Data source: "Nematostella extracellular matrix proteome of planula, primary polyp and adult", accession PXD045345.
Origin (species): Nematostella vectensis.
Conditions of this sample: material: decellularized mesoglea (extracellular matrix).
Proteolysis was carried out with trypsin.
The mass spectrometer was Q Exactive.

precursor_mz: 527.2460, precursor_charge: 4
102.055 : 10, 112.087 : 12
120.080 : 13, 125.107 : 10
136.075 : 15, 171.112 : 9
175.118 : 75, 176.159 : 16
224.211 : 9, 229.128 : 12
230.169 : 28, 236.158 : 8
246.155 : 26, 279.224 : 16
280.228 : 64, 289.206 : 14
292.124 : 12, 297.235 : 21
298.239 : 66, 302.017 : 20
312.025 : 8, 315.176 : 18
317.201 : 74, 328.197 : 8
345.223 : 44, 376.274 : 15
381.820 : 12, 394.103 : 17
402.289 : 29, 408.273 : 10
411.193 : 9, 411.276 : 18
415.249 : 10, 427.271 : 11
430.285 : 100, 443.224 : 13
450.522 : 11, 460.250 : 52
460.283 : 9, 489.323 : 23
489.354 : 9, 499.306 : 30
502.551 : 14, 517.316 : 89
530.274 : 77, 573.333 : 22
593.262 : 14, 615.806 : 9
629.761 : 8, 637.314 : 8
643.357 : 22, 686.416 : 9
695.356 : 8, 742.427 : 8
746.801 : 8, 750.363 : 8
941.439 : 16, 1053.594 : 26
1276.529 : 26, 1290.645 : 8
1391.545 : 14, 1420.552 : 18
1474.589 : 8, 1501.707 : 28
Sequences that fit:
1. [TMT6plex]-SLSPTDC[Carbamidomethyl]DYNLLDVAR with a calcium ion in place of two protons (+37.947 Da); the site is not settled	0.90
Peak identities:
102.055 : 10 unassigned, 112.087 : 12 imm R-NH3
120.080 : 13 unassigned, 125.107 : 10 unassigned
136.075 : 15 imm Y, 171.112 : 9 int(VA)
175.118 : 75 y1, 176.159 : 16 unassigned
224.211 : 9 unassigned, 229.128 : 12 y2-NH3
230.169 : 28 whole tag, 236.158 : 8 unassigned
246.155 : 26 y2, 279.224 : 16 unassigned
280.228 : 64 unassigned, 289.206 : 14 a1
292.124 : 12 unassigned, 297.235 : 21 unassigned
298.239 : 66 unassigned, 302.017 : 20 unassigned
312.025 : 8 unassigned, 315.176 : 18 unassigned
317.201 : 74 b1, 328.197 : 8 y3-NH3
345.223 : 44 y3, 376.274 : 15 unassigned
381.820 : 12 unassigned, 394.103 : 17 unassigned
402.289 : 29 a2, 408.273 : 10 unassigned
411.193 : 9 unassigned, 411.276 : 18 unassigned
415.249 : 10 unassigned, 427.271 : 11 unassigned
430.285 : 100 b2, 443.224 : 13 y4-NH3
450.522 : 11 unassigned, 460.250 : 52 y4
460.283 : 9 unassigned, 489.323 : 23 a3
489.354 : 9 unassigned, 499.306 : 30 b3-H2O
502.551 : 14 unassigned, 517.316 : 89 b3
530.274 : 77 unassigned, 573.333 : 22 y5
593.262 : 14 unassigned, 615.806 : 9 unassigned
629.761 : 8 y10-H2O++, 637.314 : 8 unassigned
643.357 : 22 unassigned, 686.416 : 9 y6
695.356 : 8 unassigned, 742.427 : 8 unassigned
746.801 : 8 y12++, 750.363 : 8 unassigned
941.439 : 16 unassigned, 1053.594 : 26 unassigned
1276.529 : 26 y10, 1290.645 : 8 unassigned
1391.545 : 14 y11, 1420.552 : 18 b10
1474.589 : 8 y12-H2O, 1501.707 : 28 unassigned